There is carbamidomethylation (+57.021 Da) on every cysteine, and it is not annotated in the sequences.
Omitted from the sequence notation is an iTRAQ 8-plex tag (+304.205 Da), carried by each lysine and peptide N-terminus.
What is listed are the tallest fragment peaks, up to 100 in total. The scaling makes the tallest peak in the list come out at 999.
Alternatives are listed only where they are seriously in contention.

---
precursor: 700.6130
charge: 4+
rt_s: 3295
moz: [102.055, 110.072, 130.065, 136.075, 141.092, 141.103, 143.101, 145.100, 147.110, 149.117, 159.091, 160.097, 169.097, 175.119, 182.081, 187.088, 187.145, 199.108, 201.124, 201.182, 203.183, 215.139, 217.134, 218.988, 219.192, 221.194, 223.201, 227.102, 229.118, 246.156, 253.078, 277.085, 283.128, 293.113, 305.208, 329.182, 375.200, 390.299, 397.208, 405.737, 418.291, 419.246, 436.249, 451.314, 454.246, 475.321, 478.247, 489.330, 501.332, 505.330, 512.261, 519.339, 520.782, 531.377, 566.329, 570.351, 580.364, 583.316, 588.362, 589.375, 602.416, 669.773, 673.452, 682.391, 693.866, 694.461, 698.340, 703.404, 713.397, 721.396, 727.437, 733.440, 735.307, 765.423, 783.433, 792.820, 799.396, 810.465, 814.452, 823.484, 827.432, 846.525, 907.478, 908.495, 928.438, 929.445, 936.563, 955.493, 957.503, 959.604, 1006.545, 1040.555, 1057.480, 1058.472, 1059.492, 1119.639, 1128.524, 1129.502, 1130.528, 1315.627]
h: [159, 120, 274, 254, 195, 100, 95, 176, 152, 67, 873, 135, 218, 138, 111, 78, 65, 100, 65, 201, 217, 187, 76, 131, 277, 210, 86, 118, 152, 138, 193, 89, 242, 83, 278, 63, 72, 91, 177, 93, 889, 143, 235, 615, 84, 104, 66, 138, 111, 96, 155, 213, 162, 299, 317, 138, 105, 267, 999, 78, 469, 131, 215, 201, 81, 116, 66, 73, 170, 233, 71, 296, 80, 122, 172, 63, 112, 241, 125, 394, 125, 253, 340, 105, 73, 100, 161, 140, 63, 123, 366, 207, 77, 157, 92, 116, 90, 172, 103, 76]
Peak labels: {"y1 +K": 451.31, "y4 +PFD": 810.47, "y4(2+)": 405.74, "y5 +M(ox)": 957.50, "b2 +NF": 566.33, "b3 +F": 713.40, "b4 +N": 827.43, "b5 +Q": 955.49, "E immonium": 102.06}
Best hit: NFFNQFGNIVEVEM(ox)PFDK
How sure: 90%
Other possibilities: none in contention
Chemical formula: C115[13C]14H191N29[15N]2O36S | Calculated monoisotopic mass: 2798.4199 Da | Share of listed intensity explained: 11% | Bonds covered: 7 of 17 | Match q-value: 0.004 | Protein match: RNA recognition motif (RRM) (C7M84_003220, A0A3R7T1U5) | Protein's organism: Penaeus vannamei
Another precursor seems to contribute: TVLDLLTPESFEK [z=3] - b2 505.33, y2 580.36, b4 733.44, b5 846.53, b6 959.60, y6 1040.56

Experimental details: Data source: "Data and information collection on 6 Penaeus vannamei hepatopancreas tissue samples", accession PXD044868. Derived from Penaeus vannamei. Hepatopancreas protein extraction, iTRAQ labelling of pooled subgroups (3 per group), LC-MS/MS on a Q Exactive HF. The sample: material: hepatopancreas; treatment: white spot syndrome virus infection; time: 12 h post infection. Protein digestion was performed with trypsin. The peptides were measured on Q Exactive HF.